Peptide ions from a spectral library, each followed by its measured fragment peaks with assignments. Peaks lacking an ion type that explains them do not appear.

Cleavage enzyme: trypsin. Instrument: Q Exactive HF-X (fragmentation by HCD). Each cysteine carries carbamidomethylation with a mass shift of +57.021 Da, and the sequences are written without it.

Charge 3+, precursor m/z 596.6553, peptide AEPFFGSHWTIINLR
> {173.094, 1000} <a2>
> {672.373, 896} <y11(2+)>
> {217.136, 795} <internal PF-CO>
> {794.435, 767} <y13(2+)>
> {729.471, 715} <y6>
> {745.909, 615} <y12(2+)>
> {201.090, 555} <b2>
> {915.554, 527} <y7>
> {245.132, 459} <internal PF>
> {529.959, 406} <y13(3+)>
> {159.094, 403} <immonium W>
> {102.057, 327} <immonium E>
> {628.423, 327} <y5>
> {515.337, 310} <y4>
> {120.083, 234} <immonium F>
> {598.839, 229} <y10(2+)>
> {526.810, 179} <y8(2+)>
> {110.073, 162} <immonium H>
> {402.252, 153} <y3>
> {175.121, 139} <y1>
> {663.369, 130} <y11-H2O(2+)>
> {1052.618, 121} <y8>
> {1196.666, 120} <y10>
> {429.196, 83} <internal FGSH>
> {737.405, 73} <y12-H2O(2+) iso1>
> {736.899, 70} <y12-H2O(2+)>
> {785.927, 63} <y13-NH3(2+)>
> {1343.732, 58} <y11>
> {785.427, 57} <y13-H2O(2+)>
> {570.826, 50} <y9(2+) iso1>
> {282.123, 48} <internal GSH>
> {392.203, 47} <internal PFF>
> {215.142, 46} <internal TI>
> {187.147, 45} <internal TI-CO>
> {227.106, 44} <internal EP>
> {288.208, 40} <y2>
> {411.184, 39} <internal SHW>
> {570.326, 36} <y9(2+)>
> {850.456, 36} <y14-H2O(2+) iso1>
> {225.102, 33} <internal SH>
> {849.958, 29} <y14-H2O(2+)>
> {449.224, 28} <internal PFFG>
> {589.833, 28} <y10-H2O(2+)>
> {385.229, 27} <y3-NH3>
> {288.139, 26} <internal WT>
ID confidence: 0.99